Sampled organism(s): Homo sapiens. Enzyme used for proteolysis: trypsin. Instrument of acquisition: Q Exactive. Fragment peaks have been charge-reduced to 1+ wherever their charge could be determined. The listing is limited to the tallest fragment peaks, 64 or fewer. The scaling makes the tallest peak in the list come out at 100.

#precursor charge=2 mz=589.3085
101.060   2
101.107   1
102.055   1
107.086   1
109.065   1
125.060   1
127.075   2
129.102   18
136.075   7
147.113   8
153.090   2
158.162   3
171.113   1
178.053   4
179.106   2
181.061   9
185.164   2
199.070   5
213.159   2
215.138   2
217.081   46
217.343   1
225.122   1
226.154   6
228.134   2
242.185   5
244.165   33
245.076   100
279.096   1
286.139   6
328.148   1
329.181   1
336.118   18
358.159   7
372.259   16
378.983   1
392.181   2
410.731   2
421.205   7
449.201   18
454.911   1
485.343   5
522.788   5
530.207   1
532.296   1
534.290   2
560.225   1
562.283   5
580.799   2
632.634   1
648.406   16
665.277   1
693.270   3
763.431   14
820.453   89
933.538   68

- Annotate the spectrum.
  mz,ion
101.107,imm K
102.055,imm E
129.102,y1-H2O
136.075,imm Y
147.113,y1
171.113,internal LG
217.081,a2
226.154,y2-H2O
242.185,internal LK
244.165,y2
245.076,b2
279.096,internal DY
286.139,internal LGD
336.118,internal GDY
358.159,b3
372.259,y3
392.181,internal DYL
410.731,y7²⁺
449.201,internal LGDY
485.343,y4
522.788,y9-H2O²⁺
530.207,b5
580.799,precursor-NH3²⁺
648.406,y5
665.277,a6
693.270,b6
763.431,y6
820.453,y7
933.538,y8

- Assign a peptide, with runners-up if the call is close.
  DELGDYLKPK
Probability: 0.99